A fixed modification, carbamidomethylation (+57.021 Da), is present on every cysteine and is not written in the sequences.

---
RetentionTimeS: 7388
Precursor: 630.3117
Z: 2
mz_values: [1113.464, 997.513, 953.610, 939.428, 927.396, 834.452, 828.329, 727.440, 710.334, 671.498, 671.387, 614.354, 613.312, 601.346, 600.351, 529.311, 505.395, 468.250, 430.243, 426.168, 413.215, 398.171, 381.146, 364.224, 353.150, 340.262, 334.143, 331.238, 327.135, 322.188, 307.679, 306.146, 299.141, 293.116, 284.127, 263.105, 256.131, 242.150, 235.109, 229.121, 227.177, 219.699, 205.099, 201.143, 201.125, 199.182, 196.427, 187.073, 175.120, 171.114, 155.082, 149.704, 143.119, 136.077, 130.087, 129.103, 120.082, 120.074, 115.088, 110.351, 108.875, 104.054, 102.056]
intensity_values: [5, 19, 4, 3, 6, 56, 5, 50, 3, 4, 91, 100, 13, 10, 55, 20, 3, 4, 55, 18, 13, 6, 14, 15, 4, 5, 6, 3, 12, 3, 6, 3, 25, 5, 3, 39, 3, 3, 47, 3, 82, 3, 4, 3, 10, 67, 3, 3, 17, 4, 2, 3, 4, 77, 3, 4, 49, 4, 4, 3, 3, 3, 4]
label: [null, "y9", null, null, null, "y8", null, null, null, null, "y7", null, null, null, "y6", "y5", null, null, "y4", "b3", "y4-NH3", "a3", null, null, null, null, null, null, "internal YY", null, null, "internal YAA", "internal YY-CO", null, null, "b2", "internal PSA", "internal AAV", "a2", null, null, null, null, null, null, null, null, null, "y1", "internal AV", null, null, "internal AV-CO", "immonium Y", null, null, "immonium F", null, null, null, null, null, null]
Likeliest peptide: N(+0.98)FYYAAVPSAR (prob. 99%)
Mods: deamidation on N1 | Theoretical neutral mass: 1258.5982 Da | Precursor mass error: +8.4 ppm | Explained intensity: 56% | Precursor neutral mass: 1258.609 Da | Residues the ladder does not order: N1-F2, P8-A10

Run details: Taxon: Homo sapiens. Recorded for this sample: method: Q Exactive, LC-MS/MS. Digestion protease: trypsin. For these spectra the fragmentation method was HCD.